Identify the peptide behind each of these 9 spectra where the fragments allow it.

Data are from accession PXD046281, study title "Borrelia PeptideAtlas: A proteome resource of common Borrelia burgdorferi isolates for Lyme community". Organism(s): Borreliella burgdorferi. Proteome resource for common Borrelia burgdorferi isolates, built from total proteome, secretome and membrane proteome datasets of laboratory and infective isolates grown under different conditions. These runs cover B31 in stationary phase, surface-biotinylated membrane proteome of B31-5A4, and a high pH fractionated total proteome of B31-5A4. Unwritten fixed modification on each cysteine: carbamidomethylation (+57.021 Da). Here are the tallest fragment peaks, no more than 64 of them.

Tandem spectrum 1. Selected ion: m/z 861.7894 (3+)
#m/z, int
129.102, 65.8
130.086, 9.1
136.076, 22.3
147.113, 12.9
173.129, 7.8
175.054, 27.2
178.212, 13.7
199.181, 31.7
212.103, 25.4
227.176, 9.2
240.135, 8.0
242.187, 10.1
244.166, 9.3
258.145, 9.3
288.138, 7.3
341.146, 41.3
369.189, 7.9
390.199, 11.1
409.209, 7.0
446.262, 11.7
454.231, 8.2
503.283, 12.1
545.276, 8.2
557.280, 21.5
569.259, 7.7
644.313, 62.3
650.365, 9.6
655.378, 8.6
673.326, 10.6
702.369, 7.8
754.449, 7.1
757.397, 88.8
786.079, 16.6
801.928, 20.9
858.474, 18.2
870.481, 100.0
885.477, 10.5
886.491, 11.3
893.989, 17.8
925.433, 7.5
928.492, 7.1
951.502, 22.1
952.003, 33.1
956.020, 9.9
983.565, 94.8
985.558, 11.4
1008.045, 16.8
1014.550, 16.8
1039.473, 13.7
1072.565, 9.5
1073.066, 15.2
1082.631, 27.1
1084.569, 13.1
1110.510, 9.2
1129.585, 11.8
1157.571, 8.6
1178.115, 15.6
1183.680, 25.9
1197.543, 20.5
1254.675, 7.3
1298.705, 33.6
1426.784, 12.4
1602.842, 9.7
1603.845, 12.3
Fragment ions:
| m/z | ion |
|---|---|
| 199.181 | internal II-CO |
| 212.103 | internal NP |
| 227.176 | internal II |
| 240.135 | internal KE-H2O |
| 242.187 | internal LK |
| 258.145 | internal KE |
| 369.189 | y3-NH3+ |
| 557.280 | y5+ |
| 644.313 | y6+ |
| 673.326 | b5+ |
| 757.397 | y7+ |
| 870.481 | y8+ |
| 956.020 | y18++ |
| 983.565 | y9+ |
| 1082.631 | y10+ |
| 1183.680 | y11+ |
| 1298.705 | y12+ |
Peptide candidates:
1. [+42.0106]-MLKEQ[+0.9840]GVVNDKDTVIIISGNPNR [0.80]
2. [+42.0106]-MLKEQGVVNDKDTVIIISGNPNR with an M+1 precursor [0.10]
A deamidated peptide is hard to tell from a heavier isotope of the unmodified one.

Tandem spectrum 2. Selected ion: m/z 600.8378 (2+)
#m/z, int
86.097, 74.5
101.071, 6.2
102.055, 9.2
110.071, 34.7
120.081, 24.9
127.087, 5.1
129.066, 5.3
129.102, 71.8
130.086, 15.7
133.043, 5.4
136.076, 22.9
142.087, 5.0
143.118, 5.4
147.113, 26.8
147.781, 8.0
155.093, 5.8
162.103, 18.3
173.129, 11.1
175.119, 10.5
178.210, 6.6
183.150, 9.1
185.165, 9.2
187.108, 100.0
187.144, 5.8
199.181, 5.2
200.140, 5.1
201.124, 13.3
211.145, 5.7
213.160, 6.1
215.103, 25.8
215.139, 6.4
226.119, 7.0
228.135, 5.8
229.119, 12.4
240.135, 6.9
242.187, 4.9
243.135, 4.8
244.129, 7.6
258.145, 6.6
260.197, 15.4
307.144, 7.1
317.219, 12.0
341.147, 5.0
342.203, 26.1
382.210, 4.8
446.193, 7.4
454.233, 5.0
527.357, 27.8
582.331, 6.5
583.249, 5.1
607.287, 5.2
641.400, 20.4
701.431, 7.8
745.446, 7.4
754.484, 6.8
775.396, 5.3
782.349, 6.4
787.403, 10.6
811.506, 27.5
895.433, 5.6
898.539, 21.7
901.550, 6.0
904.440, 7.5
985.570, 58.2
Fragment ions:
| m/z | ion |
|---|---|
| 86.097 | imm. L/I |
| 129.102 | y1-H2O+ |
| 130.086 | y1-NH3+ |
| 147.113 | y1+ |
| 183.150 | internal PI-CO |
| 187.108 | a2+ |
| 200.140 | internal IN-CO |
| 211.145 | internal PI |
| 215.103 | b2+ |
| 228.135 | internal IN |
| 240.135 | internal SGI-H2O |
| 242.187 | y2-H2O+ |
| 258.145 | internal SGI |
| 260.197 | y2+ |
| 317.219 | y3+ |
| 382.210 | internal GINP |
| 446.193 | b5+ |
| 527.357 | y5+ |
| 641.400 | y6+ |
| 754.484 | y7+ |
| 811.506 | y8+ |
| 898.539 | y9+ |
| 985.570 | y10+ |
Peptide candidates:
1. N[+0.9840]VSSGINPIGIK with an M+1 precursor [0.99]
Molecular formula: C52H90N14O18
Bond coverage: 9 of 11
Stretches of unproven order: N1-V2, P8-I9

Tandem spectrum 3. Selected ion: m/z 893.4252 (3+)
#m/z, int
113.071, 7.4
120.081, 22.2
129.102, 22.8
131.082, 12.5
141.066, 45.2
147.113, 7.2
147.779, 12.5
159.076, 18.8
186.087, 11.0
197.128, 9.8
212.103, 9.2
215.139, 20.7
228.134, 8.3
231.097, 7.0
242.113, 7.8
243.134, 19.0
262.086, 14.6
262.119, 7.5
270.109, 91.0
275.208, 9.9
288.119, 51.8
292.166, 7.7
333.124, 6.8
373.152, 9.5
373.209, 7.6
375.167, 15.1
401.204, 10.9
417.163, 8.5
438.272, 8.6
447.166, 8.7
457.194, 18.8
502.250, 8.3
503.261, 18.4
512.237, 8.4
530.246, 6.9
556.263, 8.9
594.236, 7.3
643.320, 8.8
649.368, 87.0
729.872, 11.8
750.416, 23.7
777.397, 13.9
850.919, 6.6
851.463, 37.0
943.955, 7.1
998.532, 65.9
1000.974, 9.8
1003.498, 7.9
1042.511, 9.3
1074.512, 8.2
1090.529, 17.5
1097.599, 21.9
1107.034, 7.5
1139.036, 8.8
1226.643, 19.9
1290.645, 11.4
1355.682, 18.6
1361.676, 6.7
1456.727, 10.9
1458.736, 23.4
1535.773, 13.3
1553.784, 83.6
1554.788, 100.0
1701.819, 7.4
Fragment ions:
| m/z | ion |
|---|---|
| 120.081 | imm. F |
| 129.102 | y1-H2O+ |
| 131.082 | a2+ |
| 141.066 | b2-H2O+ |
| 147.113 | y1+ |
| 159.076 | b2+ |
| 186.087 | internal NA |
| 212.103 | internal PN |
| 215.139 | internal EI-CO |
| 231.097 | internal TE |
| 243.134 | internal EI |
| 262.086 | internal NM[+15.9949] |
| 262.119 | internal FN |
| 270.109 | b3-H2O+ |
| 275.208 | y2+ |
| 288.119 | b3+ |
| 292.166 | internal YK |
| 333.124 | internal ANM[+15.9949] |
| 373.209 | a4+ |
| 375.167 | internal PNY |
| 401.204 | b4+ |
| 438.272 | y3+ |
| 447.166 | internal NANM[+15.9949] |
| 457.194 | internal PTEE |
| 502.250 | a5+ |
| 503.261 | internal PNYK |
| 512.237 | b5-H2O+ |
| 530.246 | b5+ |
| 556.263 | internal PTEEV |
| 649.368 | y5+ |
| 750.416 | y6+ |
| 777.397 | y13++ |
| 850.919 | y14++ |
| 851.463 | y7+ |
| 998.532 | y8+ |
| 1097.599 | y9+ |
| 1226.643 | y10+ |
| 1355.682 | y11+ |
| 1456.727 | y12+ |
| 1535.773 | y13-H2O+ |
| 1553.784 | y13+ |
| 1554.788 | y13+ M+1 |
Peptide candidates:
1. GTEIEFNANM[+15.9949]PTEEVFTTPNYKK with an M+2 precursor [0.40]
2. GTEIEFNAN[+0.9840]M[+15.9949]PTEEVFTTPNYKK with an M+1 precursor [0.35]
3. GTEIEFN[+0.9840]ANM[+15.9949]PTEEVFTTPNYKK with an M+1 precursor [0.10]

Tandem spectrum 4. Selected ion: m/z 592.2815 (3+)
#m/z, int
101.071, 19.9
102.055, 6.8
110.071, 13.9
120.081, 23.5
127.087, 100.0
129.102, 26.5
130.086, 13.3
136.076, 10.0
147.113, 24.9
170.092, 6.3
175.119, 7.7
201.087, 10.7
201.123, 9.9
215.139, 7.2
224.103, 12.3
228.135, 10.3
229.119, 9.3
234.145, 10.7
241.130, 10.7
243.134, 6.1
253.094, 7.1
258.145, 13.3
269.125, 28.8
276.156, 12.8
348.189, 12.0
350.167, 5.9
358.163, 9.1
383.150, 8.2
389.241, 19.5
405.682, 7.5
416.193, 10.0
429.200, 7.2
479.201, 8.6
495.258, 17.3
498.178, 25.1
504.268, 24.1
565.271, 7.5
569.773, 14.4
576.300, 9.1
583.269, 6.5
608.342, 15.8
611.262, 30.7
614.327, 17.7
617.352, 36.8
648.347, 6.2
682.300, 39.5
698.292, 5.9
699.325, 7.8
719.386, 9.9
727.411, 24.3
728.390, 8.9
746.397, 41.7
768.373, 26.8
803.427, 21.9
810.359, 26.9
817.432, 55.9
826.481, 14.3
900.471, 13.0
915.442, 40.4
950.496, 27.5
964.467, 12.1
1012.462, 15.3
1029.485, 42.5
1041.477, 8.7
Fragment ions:
| m/z | ion |
|---|---|
| 101.071 | imm. Q |
| 102.055 | imm. E |
| 110.071 | imm. H |
| 129.102 | y1-H2O+ |
| 130.086 | y1-NH3+ |
| 147.113 | y1+ |
| 258.145 | y2-H2O+ |
| 276.156 | y2+ |
| 358.163 | internal EID |
| 383.150 | b3+ |
| 389.241 | y3+ |
| 405.682 | b7++ |
| 429.200 | internal AEID |
| 479.201 | b8++ |
| 498.178 | b4+ |
| 504.268 | y4+ |
| 583.269 | a5+ |
| 611.262 | b5+ |
| 617.352 | y5+ |
| 682.300 | b6+ |
| 728.390 | y6-H2O+ |
| 746.397 | y6+ |
| 810.359 | b7+ |
| 817.432 | y7+ |
| 900.471 | y8-CH4SO+ |
| 964.467 | y8+ |
Peptide candidates:
1. NMHDLAQM[+15.9949]AEIDLEK with an M+1 precursor [0.90]
Molecular formula: C73H120N20O27S2
Bond coverage: 12 of 14
Stretches of unproven order: N1-H3

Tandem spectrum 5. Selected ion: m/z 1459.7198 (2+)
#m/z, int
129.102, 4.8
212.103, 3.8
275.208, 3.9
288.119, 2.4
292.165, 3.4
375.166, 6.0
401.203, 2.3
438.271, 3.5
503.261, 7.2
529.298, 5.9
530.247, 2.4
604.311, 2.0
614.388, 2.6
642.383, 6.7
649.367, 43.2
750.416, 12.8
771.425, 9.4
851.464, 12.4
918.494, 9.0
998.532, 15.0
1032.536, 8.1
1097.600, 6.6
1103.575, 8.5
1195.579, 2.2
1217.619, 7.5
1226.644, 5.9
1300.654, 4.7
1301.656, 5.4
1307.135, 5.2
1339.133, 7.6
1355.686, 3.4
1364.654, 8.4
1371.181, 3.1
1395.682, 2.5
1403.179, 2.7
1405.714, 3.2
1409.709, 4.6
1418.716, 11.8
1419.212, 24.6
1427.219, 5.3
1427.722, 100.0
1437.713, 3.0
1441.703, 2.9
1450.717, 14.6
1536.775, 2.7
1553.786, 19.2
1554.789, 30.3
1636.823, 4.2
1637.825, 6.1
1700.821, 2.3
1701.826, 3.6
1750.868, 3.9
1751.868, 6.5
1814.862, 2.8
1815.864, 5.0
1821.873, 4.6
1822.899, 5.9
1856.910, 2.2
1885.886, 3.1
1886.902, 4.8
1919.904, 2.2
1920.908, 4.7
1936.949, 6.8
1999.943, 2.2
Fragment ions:
| m/z | ion |
|---|---|
| 129.102 | y1-H2O+ |
| 212.103 | internal PN |
| 275.208 | y2+ |
| 288.119 | internal GTE |
| 292.165 | internal YK |
| 375.166 | internal PNY |
| 401.203 | internal GTEI |
| 438.271 | y3+ |
| 503.261 | internal PNYK |
| 529.298 | b5+ |
| 614.388 | a6+ |
| 642.383 | b6+ |
| 649.367 | y5+ |
| 750.416 | y6+ |
| 771.425 | b7+ |
| 851.464 | y7+ |
| 918.494 | b8+ |
| 998.532 | y8+ |
| 1032.536 | b9+ |
| 1097.600 | y9+ |
| 1103.575 | b10+ |
| 1217.619 | b11+ |
| 1226.644 | y10+ |
| 1300.654 | b12-CH4SO+ |
| 1301.656 | b12-CH4SO+ M+1 |
| 1355.686 | y11+ |
| 1364.654 | b12+ |
| 1427.219 | prec-CH4SO++ |
| 1427.722 | prec-CH4SO++ M+1 |
| 1450.717 | prec-NH3++ |
| 1553.786 | y13+ |
| 1554.789 | y13+ M+1 |
| 1636.823 | y14-CH4SO+ |
| 1637.825 | y14-CH4SO+ M+1 |
| 1700.821 | y14+ |
| 1701.826 | y14+ M+1 |
| 1750.868 | y15-CH4SO+ |
| 1751.868 | y15-CH4SO+ M+1 |
| 1814.862 | y15+ |
| 1815.864 | y15+ M+1 |
| 1885.886 | y16+ |
| 1886.902 | y16+ M+1 |
| 1919.904 | b17+ |
| 1920.908 | b17+ M+1 |
| 1999.943 | y17+ |
Peptide candidates:
1. IKGTEIEFNANM[+15.9949]PTEEVFTTPNYKK with an M+1 precursor [0.99]
Molecular formula: C130H201N31O43S
Bond coverage: 17 of 24
Stretches of unproven order: I1-E5, P13-T14, P21-N22

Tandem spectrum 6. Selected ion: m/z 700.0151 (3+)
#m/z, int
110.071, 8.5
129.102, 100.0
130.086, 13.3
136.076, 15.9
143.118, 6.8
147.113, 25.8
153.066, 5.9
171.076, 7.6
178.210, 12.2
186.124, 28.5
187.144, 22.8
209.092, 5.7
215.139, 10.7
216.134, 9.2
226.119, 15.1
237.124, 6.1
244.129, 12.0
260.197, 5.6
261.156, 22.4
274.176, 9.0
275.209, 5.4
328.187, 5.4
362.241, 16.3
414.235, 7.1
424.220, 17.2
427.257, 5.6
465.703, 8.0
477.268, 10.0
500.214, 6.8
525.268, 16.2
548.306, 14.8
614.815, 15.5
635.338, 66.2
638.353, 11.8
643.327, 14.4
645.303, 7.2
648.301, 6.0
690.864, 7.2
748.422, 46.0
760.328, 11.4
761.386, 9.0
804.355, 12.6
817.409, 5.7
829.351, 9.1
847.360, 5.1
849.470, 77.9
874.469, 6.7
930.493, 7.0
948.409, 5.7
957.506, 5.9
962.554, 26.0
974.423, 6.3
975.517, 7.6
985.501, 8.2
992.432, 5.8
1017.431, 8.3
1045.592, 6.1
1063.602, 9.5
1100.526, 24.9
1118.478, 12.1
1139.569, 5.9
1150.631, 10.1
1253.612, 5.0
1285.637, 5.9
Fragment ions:
| m/z | ion |
|---|---|
| 129.102 | y1-H2O+ |
| 130.086 | y1-NH3+ |
| 147.113 | y1+ |
| 275.209 | y2+ |
| 362.241 | y3+ |
| 477.268 | y4+ |
| 548.306 | y5+ |
| 635.338 | y6+ |
| 748.422 | y7+ |
| 849.470 | y8+ |
| 962.554 | y9+ |
| 1045.592 | y10-H2O+ |
| 1063.602 | y10+ |
| 1150.631 | y11+ |
Peptide candidates:
1. [+42.0106]-TGKWEDSTSTLTISADSKK with an M+1 precursor [0.99]
Molecular formula: C89H145N23O35
Bond coverage: 11 of 18
Stretches of unproven order: T1-T8

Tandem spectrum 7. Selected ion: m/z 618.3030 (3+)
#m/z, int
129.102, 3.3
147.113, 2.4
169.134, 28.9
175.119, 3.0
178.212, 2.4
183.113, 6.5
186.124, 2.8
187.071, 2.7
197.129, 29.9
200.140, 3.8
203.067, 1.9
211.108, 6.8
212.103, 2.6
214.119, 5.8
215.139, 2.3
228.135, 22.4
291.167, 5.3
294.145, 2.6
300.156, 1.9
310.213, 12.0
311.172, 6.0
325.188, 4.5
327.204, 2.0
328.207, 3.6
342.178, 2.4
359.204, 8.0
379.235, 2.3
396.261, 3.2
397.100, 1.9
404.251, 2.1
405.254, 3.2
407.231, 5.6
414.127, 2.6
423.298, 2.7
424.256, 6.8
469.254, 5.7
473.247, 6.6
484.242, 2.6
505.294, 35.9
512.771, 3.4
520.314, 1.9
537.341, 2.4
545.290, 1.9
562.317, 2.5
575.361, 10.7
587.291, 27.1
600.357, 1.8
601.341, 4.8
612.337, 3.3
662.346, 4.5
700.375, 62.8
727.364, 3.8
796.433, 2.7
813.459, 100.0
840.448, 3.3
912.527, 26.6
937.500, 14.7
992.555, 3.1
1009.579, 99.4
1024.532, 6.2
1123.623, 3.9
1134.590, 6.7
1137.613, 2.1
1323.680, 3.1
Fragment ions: none made
Peptide candidates: no reliable match

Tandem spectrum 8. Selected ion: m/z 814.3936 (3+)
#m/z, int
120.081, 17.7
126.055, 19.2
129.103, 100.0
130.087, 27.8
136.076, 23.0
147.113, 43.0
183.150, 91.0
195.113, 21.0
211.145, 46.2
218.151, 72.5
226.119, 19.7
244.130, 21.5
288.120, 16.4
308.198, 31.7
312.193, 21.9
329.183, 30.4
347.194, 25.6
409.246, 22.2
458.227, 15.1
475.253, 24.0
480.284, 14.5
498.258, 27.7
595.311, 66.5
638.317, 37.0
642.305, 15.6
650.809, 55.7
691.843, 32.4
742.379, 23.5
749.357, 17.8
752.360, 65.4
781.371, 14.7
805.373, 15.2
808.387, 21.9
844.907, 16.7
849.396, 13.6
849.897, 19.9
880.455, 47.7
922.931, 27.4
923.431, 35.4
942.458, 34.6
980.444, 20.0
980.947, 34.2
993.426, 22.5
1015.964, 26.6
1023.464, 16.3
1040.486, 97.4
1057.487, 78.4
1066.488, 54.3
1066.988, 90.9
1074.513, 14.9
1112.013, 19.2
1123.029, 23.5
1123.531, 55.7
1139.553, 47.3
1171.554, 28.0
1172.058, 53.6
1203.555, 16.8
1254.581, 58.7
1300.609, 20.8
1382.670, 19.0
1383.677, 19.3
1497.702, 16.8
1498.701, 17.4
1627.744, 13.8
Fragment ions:
| m/z | ion |
|---|---|
| 120.081 | imm. F |
| 129.103 | y1-H2O+ |
| 130.087 | y1-NH3+ |
| 136.076 | imm. Y |
| 147.113 | y1+ |
| 183.150 | internal PL-CO |
| 195.113 | b2+ |
| 211.145 | internal PL |
| 218.151 | y2+ |
| 244.130 | internal DK |
| 288.120 | internal TAD |
| 308.198 | b3+ |
| 312.193 | internal PLT |
| 329.183 | y3-H2O+ |
| 347.194 | y3+ |
| 409.246 | b4+ |
| 458.227 | y4-NH3+ |
| 475.253 | y4+ |
| 480.284 | b5+ |
| 498.258 | internal PLTAD |
| 595.311 | b6+ |
| 638.317 | y5+ |
| 650.809 | b12++ |
| 691.843 | y11++ |
| 742.379 | b7+ |
| 749.357 | y12++ |
| 752.360 | y6+ |
| 781.371 | y20+++ |
| 849.396 | y14++ |
| 849.897 | y14++ M+1 |
| 880.455 | y7+ |
| 922.931 | y15++ |
| 923.431 | y15++ M+1 |
| 942.458 | b9+ |
| 980.444 | y16++ |
| 980.947 | y16++ M+1 |
| 1015.964 | y17++ |
| 1023.464 | y8-NH3+ |
| 1040.486 | y8+ |
| 1057.487 | b10+ |
| 1066.488 | y18++ |
| 1066.988 | y18++ M+1 |
| 1123.029 | y19++ |
| 1123.531 | y19++ M+1 |
| 1139.553 | y9+ |
| 1171.554 | y20++ |
| 1172.058 | y20++ M+1 |
| 1254.581 | y10+ |
| 1300.609 | b12+ |
| 1382.670 | y11+ |
| 1383.677 | y11+ M+1 |
| 1497.702 | y12+ |
| 1498.701 | y12+ M+1 |
Peptide candidates:
1. PPLTADFAEDKDVCKNYQEAK with an M+2 precursor [0.99]
Molecular formula: C106H163N27O37S
Bond coverage: 19 of 20
Stretches of unproven order: A8-E9

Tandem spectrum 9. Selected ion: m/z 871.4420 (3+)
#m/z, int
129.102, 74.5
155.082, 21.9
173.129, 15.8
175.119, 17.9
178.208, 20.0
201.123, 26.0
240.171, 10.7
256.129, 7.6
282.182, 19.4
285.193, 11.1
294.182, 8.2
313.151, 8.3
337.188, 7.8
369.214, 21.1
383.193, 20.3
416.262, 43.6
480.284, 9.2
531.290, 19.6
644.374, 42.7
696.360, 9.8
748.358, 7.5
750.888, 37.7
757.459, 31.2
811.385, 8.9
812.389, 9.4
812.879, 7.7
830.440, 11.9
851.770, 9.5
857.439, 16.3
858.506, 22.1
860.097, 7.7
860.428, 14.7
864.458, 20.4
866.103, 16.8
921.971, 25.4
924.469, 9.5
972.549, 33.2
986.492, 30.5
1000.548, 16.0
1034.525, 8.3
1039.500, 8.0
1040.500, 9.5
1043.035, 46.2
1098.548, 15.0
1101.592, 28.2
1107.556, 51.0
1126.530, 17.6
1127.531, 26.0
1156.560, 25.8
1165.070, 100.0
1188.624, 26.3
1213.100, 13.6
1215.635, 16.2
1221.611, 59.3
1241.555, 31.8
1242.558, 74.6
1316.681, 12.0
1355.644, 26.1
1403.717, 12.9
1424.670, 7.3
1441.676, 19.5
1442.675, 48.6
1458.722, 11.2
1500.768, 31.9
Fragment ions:
| m/z | ion |
|---|---|
| 175.119 | y1+ |
| 416.262 | y3+ |
| 531.290 | y4+ |
| 644.374 | y5+ |
| 757.459 | y6+ |
| 858.506 | y7+ |
| 864.458 | y14++ |
| 921.971 | y15++ |
| 972.549 | y8+ |
| 986.492 | y16++ |
| 1034.525 | y17-NH3++ |
| 1043.035 | y17++ |
| 1098.548 | y18-H2O++ |
| 1101.592 | y9+ |
| 1107.556 | y18++ |
| 1156.560 | y19-NH3++ |
| 1165.070 | y19++ |
| 1213.100 | y20-NH3++ |
| 1215.635 | y10+ |
| 1221.611 | y20++ |
| 1458.722 | y12+ |
Peptide candidates:
1. [+42.0106]-KIDELEDRINENENTILDLQR [0.99]
Molecular formula: C109H182N32O42
Bond coverage: 17 of 20
Stretches of unproven order: R8-I9, N10-E11, L19-Q20